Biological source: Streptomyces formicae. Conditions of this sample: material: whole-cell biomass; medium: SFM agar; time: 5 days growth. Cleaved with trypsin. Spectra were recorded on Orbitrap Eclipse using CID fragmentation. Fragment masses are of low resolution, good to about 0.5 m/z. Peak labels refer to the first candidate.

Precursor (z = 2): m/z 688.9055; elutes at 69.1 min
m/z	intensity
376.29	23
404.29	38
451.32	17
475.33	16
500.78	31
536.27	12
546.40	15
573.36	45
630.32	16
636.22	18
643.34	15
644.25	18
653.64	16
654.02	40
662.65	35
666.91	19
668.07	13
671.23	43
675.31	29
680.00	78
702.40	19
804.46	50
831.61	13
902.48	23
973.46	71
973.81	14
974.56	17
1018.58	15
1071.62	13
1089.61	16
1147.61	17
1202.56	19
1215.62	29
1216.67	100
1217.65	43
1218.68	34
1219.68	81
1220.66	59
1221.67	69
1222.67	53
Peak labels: a1 376.29, b1 404.29, b2 475.33, b3 546.40, y5 573.36, b4 675.31, parent-H2O++ 680.00, y6 702.40, b5 804.46, y7 831.61, y8 902.48, y9 973.46, b7 1018.58, b8-H2O 1071.62, b8 1089.61, b9 1202.56
Assignment: [TMTpro]-VAAEELTAIR - 99%
PTMs: a TMTpro tag on the N-terminus
Elemental formula: C54[13C]7H106N14[15N]2O19
Cleavages seen: 8 of 9
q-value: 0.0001